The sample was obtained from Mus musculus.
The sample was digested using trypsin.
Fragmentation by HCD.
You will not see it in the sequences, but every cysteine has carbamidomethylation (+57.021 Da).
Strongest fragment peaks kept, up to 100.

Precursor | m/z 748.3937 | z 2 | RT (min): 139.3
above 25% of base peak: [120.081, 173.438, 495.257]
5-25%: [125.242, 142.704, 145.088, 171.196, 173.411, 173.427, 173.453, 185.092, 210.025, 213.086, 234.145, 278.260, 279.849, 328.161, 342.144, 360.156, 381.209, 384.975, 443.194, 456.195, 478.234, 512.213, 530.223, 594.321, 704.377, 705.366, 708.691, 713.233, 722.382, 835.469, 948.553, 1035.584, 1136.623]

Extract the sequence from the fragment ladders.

Given a precursor m/z of 748.3937 and a charge of 2+, the neutral mass equals 1494.773 Da.

Reading the y ions from the C-terminus, with water plus a proton (19.018) as the start:
y2 234.145: +215.127 = a gap that could be K + S
y3 381.209: +147.064 = F
y4 495.257: +114.048 = N
y5 594.321: +99.064 = V
y6 722.382: +128.061 = Q
y7 835.469: +113.087 = L/I
y8 948.553: +113.084 = L/I
y9 1035.584: +87.031 = S
y10 1136.623: +101.039 = T
Mass difference, last y ion to MH+: 359.16 = a gap, not read here

b ions: N-terminus first, starting mass one proton (1.007):
b2 213.086: +212.079 = a gap that could be D + P
b3 360.156: +147.070 = F

Result: <gap 212.079>FTSLLQVNF<gap 215.127>, incomplete where a mass is shown. Any L could be I.

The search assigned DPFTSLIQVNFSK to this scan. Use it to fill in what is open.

The gap of 212.079 is DP, calculated 212.080.
The gap of 215.127 is SK, calculated 215.127.
The whole peptide comes to 1494.772 Da, against 1494.773 measured.

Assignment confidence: secure, 99%
Fragment assignments:
- 120.081: immonium F
- 185.092: a2
- 213.086: b2
- 234.145: y2
- 342.144: b3-H2O
- 360.156: b3
- 381.209: y3
- 443.194: b4-H2O
- 478.234: y4-NH3
- 495.257: y4
- 530.223: b5-H2O
- 594.321: y5
- 704.377: y6-H2O
- 722.382: y6
- 835.469: y7
- 948.553: y8
- 1035.584: y9
- 1136.623: y10